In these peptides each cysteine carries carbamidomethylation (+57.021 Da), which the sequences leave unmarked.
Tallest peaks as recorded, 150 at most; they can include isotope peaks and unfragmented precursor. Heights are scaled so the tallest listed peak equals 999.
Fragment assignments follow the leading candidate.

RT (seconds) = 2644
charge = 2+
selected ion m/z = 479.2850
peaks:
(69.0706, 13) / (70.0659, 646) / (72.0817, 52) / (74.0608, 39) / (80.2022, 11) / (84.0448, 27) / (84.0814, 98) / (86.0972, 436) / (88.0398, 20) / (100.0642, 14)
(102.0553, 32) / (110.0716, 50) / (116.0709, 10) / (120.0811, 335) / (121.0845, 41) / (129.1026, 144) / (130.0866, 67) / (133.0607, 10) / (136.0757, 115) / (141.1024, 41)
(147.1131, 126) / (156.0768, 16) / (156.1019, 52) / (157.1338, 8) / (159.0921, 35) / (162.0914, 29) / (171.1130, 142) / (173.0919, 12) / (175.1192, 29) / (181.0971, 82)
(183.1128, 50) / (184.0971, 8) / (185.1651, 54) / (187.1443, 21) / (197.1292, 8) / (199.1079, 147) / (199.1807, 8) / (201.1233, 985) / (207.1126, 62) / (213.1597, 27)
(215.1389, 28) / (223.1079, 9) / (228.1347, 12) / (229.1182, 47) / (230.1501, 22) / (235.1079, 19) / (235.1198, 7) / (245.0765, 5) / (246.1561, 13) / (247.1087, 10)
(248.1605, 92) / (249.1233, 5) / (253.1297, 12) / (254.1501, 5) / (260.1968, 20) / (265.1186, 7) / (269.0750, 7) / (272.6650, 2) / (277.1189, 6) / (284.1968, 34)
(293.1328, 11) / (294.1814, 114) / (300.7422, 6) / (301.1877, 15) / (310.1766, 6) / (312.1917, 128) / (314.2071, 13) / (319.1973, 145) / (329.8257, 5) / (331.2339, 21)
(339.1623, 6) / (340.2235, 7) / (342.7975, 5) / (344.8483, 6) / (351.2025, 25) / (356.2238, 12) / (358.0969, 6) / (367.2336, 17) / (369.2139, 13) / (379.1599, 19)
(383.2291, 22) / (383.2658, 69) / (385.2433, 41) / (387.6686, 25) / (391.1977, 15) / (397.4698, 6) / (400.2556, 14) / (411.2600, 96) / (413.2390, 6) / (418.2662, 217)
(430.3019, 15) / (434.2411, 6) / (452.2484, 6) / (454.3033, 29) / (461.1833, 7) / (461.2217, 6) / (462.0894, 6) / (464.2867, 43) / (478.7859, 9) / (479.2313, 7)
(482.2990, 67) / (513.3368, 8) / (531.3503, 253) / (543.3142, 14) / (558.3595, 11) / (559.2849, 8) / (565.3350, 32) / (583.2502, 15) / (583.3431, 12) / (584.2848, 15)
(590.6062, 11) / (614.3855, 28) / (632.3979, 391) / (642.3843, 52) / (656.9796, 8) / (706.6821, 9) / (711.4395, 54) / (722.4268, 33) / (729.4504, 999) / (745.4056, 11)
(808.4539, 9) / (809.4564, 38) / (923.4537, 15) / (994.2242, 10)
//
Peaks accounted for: y7 at 729.4504; a2 at 201.1233; Imm-P at 70.0659; Imm-L/I at 86.0972; y6 at 632.3979; y5 at 531.3503; y4 at 418.2662; int PT at 199.1079; y3 at 319.1973; y1-H2O at 129.1026; int VA at 171.1130; int IPT at 312.1917; y1 at 147.1131; int IPT-H2O at 294.1814; Imm-K-NH3 at 84.0814; int PTIV at 411.2600; y2 at 248.1605; int PT-H2O at 181.0971; y1-NH3 at 130.0866; int PTIVA at 482.2990; int IV-CO at 185.1651; y7-H2O at 711.4395; Imm-V at 72.0817; b2 at 229.1182; int TIVA at 385.2433; Imm-T at 74.0608; int IVA at 284.1968; int TI at 215.1389; y6-H2O at 614.3855; int IV at 213.1597; y2-H2O at 230.1501; int TI-CO at 187.1443; a1 at 88.0398; y3-H2O at 301.1877; y4-H2O at 400.2556; int TIV at 314.2071; int PTIVAT at 583.3431; int AT at 173.0919; y7-H2O²⁺ at 356.2238; int TI-H2O at 197.1292; y5-H2O at 513.3368
Sequence: DIPTIVATK (prob. 99%)
Modifications: none
Molecular formula: C43H76N10O14
Theoretical neutral mass: 956.5542 Da
Precursor mass error: +1.3 ppm
Bond coverage: 7 of 8
Protein: Pseudouridine-5'-phosphate glycosidase (yeiN, A0A0B7GQT0)
Residues: 95-103
Stretches of unproven order: D1-I2

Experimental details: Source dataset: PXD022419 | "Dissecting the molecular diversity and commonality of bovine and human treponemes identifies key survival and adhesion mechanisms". Sample conditions: organism: Treponema phagedenis; material: cell pellet. The sample was digested using trypsin. Instrument of acquisition: Q Exactive.